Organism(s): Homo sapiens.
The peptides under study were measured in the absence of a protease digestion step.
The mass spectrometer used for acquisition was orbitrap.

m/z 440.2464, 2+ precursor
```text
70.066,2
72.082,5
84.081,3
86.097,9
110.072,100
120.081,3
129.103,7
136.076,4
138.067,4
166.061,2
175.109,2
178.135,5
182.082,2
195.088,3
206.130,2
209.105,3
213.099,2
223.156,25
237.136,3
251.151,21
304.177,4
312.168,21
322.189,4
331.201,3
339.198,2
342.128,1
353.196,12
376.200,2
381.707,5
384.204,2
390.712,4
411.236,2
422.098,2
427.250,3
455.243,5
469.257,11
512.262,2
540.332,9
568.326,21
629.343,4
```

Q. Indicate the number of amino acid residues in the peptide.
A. 8 amino acid residues.

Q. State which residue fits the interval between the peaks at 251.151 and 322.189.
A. Gap: 71.038 | Match: alanine (A) | Residue mass: 71.037

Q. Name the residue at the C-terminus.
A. Valine, i.e. V.

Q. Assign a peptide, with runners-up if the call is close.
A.
- HLAFVHGV (99%)

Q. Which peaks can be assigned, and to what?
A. 110.072 [immonium H], 223.156 [a2], 312.168 [y3], 568.326 [b5], 251.151 [b2], 353.196 [b6(2+)], 469.257 [b4], 540.332 [a5], 86.097 [immonium L/I], 381.707 [b7(2+)], 455.243 [internal AFVH], 72.082 [immonium V], 629.343 [y6], 322.189 [b3], 304.177 [b3-H2O], 120.081 [immonium F], 237.136 [internal VH], 195.088 [internal HG], 411.236 [y4], 175.109 [y2], 384.204 [internal FVH]